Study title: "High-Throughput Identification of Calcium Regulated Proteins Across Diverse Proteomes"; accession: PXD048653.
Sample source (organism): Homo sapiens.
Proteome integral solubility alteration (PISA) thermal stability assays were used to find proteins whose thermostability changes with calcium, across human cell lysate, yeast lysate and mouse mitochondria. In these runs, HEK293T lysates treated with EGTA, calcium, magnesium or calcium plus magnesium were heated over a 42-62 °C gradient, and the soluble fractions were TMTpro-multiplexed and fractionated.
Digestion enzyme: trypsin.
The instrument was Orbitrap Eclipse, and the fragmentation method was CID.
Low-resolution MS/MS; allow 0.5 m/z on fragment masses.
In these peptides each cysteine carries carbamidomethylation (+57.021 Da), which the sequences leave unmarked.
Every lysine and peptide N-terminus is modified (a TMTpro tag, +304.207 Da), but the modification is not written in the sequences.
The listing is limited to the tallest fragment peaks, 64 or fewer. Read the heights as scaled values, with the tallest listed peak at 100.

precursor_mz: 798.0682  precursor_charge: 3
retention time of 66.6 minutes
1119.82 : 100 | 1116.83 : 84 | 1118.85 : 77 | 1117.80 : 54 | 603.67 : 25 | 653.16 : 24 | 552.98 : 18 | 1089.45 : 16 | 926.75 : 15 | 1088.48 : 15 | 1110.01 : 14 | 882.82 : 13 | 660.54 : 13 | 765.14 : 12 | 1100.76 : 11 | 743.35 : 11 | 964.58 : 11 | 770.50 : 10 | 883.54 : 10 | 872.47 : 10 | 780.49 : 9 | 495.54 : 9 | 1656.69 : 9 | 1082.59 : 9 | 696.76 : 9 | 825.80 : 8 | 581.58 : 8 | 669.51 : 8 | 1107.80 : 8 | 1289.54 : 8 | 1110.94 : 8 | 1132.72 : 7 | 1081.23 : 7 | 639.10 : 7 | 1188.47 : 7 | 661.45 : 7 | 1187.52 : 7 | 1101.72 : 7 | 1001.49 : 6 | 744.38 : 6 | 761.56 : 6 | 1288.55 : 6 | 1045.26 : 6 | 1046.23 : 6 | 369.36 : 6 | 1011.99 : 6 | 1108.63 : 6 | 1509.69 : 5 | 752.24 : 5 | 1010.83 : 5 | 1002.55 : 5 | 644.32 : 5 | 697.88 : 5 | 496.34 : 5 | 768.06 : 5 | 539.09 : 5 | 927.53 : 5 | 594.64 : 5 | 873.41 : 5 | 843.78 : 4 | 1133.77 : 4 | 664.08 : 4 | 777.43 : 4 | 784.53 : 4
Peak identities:
  603.67 b5^2
  653.16 b6^2
  552.98 b4^2
  1088.48 y8
  1110.01 b13^2
  882.82 b10^2
  1100.76 b13-H2O^2
  743.35 y5
  872.47 y6
  696.76 b7^2
  825.80 b9^2
  1187.52 y9
  1001.49 y7
  744.38 y5 13C
  1288.55 y10
  369.36 b1^2
  873.41 y6 13C
Leading candidate: KFGYTVSEENYMCR, 99%
Modifications: only the fixed ones | Chemical formula: C93[13C]14H164N22[15N]4O31S2 | Error: -0.9 ppm | Protein's organism: Homo sapiens | Residues whose order the peaks leave open: F2-Y4, Y11-C13